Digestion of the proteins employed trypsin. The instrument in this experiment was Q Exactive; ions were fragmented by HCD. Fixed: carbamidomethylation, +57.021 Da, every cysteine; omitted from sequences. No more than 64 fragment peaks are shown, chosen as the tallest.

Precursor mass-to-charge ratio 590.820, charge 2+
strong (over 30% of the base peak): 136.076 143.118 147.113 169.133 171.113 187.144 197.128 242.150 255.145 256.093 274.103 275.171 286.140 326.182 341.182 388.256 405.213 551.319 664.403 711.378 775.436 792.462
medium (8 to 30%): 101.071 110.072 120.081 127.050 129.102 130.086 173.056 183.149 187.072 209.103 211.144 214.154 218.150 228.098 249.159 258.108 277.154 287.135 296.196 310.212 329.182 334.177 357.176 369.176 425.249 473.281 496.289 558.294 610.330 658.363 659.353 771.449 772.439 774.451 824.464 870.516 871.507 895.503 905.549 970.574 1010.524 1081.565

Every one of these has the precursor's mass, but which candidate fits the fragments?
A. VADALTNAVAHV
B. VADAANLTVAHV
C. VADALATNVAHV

A: VADALTNAVAHV. Matched ions (b and y): 13 for A, 10 for B and 11 for C.

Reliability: very strong, 99%
Marked peaks: 143.118 a2; 255.145 y2; 286.140 b3; 711.378 y7; 171.113 b2; 326.182 y3; 242.150 int. AVA; 1010.524 y10; 110.072 immonium H; 258.108 int. ADA; 610.330 y6; 824.464 y8; 425.249 y4; 357.176 b4; 1081.565 y11; 895.503 y9; 496.289 y5; 287.135 int. TNA; 329.182 a4